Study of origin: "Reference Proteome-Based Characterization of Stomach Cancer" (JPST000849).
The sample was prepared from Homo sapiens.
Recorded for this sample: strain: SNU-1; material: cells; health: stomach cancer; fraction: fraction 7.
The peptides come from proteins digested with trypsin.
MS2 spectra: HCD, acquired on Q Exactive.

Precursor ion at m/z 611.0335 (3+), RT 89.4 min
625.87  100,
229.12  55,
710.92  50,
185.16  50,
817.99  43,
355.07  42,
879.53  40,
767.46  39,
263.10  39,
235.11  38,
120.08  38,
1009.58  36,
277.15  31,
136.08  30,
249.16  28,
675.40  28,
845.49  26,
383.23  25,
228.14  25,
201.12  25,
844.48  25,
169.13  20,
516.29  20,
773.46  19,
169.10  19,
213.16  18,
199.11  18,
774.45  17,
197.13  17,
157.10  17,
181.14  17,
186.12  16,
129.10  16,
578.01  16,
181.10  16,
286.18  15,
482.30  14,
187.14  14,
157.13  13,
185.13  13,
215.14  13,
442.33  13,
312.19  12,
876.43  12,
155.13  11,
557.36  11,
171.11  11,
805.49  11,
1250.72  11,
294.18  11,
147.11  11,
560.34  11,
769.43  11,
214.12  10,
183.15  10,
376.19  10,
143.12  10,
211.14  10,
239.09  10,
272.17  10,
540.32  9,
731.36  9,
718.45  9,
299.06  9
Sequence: VPTLAVPAISLPDDVR(+6)R(+6)
P(correct): 99%
Could also be: none found
Mods: a heavy SILAC label on R16 and a heavy SILAC label on R17 | Matched intensity: 33% | Backbone bonds with an ion: 10 of 16 | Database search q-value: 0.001 | Observed mass: 1830.079 Da | Residues the ladder does not order: P7-L11, P12-D13, V15-R16
Peak annotations:
mz,ion
169.13,a2+
181.14,y1+
197.13,b2+
286.18,int(TLA)
294.18,int(PTL-H2O)
312.19,int(PTL)
383.23,int(PTLA)
442.33,y3+
482.30,b5+
557.36,y4+
578.01,y16+++
625.87,y11++
675.40,y12++
710.92,y13++
767.46,y14++
769.43,y6+
817.99,y15++
1250.72,y11+